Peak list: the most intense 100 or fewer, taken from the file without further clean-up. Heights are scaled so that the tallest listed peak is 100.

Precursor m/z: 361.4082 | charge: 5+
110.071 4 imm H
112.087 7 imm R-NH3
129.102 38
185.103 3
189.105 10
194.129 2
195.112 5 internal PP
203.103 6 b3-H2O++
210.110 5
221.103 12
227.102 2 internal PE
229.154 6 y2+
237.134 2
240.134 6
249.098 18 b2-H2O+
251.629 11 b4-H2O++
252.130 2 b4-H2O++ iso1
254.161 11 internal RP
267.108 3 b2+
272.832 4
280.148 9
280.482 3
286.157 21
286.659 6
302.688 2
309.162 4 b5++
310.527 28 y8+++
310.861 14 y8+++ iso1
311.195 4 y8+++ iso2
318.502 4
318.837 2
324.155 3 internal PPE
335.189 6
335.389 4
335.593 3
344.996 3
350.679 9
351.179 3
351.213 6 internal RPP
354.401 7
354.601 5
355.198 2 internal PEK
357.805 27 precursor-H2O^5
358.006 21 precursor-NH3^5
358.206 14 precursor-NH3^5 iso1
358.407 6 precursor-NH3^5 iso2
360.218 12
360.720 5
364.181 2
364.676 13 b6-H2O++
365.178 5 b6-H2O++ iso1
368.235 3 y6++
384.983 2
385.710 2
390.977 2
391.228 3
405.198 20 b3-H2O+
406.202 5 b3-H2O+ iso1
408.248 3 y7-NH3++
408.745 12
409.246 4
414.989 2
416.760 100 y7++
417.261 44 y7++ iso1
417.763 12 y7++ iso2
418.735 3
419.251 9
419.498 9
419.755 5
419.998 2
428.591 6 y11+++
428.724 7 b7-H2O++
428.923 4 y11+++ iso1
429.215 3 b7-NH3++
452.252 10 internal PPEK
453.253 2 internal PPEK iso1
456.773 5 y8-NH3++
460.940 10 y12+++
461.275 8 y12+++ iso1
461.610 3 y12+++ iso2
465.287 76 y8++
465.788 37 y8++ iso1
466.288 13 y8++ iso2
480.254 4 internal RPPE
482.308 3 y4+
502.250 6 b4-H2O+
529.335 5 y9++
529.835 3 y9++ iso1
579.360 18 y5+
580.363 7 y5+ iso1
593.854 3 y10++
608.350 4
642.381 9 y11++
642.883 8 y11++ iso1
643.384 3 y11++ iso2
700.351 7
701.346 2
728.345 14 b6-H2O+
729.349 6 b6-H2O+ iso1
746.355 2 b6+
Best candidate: EHRPPEKPPRPPRPL (confidence 99%)
Mods: none; Monoisotopic mass: 1802.0064 Da; Matched intensity: 72%; Backbone bonds with an ion: 11 of 14; Source protein: Early estrogen-induced gene 1 protein (EEIG1, Q5T9C2); Position in protein: 284-298; Organism: Homo sapiens; Residues the ladder does not order: E1-H2, P12-R13, P14-L15

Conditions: Biological source: Homo sapiens. Fragmentation technique: HCD.